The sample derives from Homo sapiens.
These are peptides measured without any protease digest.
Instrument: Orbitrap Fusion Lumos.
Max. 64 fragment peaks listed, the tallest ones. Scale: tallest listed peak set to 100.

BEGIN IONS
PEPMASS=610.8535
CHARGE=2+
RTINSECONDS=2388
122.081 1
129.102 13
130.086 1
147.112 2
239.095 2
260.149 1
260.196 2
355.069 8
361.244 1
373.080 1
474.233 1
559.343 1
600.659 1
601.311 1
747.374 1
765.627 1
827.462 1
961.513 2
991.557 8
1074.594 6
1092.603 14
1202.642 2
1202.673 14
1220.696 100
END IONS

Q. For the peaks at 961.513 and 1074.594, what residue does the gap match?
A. Gap of 113.081 observed, consistent with residue mass 113.084 for leucine or isoleucine (L/I).

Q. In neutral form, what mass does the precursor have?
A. Result 1219.692 Da; calc: (m/z − 1.00728) × 2.

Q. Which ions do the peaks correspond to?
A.
1220.696 parent
1092.603 y9
129.102 y1-H2O
991.557 y8
1074.594 b9
147.112 y1
260.196 y2
961.513 b8
747.374 b6
361.244 y3
827.462 y7-NH3
130.086 y1-NH3
601.311 b5-H2O
474.233 b4-NH3

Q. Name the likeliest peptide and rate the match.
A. {"KTFNQQLTLK": 0.99}

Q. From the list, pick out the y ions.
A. y1, y2, y3, y8 and y9.

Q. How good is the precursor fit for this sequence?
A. Error in ppm: 0.0 (calculated m/z 610.8535).